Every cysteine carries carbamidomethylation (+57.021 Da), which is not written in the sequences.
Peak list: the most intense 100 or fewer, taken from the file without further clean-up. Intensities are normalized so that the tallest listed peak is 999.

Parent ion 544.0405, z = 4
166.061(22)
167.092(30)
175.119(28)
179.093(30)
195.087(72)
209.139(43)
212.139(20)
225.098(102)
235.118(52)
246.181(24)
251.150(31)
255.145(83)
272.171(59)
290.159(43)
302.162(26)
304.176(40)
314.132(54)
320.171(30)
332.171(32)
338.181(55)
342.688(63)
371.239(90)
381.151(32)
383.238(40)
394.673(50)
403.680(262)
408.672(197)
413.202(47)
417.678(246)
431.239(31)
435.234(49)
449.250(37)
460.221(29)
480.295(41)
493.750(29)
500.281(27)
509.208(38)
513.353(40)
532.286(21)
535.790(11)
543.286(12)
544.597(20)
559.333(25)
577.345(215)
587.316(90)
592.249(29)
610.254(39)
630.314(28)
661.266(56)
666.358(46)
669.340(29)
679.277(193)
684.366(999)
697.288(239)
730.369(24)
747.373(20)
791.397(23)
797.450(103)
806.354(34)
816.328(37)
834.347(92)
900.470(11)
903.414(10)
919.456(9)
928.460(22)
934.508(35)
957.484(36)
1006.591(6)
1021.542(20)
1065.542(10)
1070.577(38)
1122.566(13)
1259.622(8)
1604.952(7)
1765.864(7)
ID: HSLPPHPTHVLGEGHPPHVK - 99%
Mods: none
Precursor mass error: -0.5 ppm
From protein: Alpha-2-HS-glycoprotein 1 (ahsg1, A0A1S3KKE9)
Protein's organism: Salmo salar
Neutral mass: 2172.133 Da
Order not fixed by the main ion series: H1-S2, P7-V10, E13-G14, V19-K20
Ion assignments:
246.181	y2
383.238	y3
480.295	y4
577.345	y5
900.470	y8
957.484	y9
1070.577	y10
535.790	y10 2+
225.098	b2
338.181	b3
435.234	b4
532.286	b5
669.340	b6
730.369	b14 2+
320.171	b3-H2O
493.750	b9-H2O 2+
Another precursor seems to contribute: HGGEQTSHIPSEVPR, charge 3, m/z 544.27; its peaks: y1 175.119, b2 195.087, y2 272.171, y3 371.239, b4 381.151, y4 500.281, b5 509.208, y5 587.316, b6 610.254, y6 684.366, b7 697.288, y7 797.450, b8 834.347, y8 934.508, y9 1021.542

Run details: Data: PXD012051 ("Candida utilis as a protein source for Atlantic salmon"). Species of origin: Salmo salar. Experimental condition: material: blood plasma. Digest: trypsin. The instrument used was Q Exactive.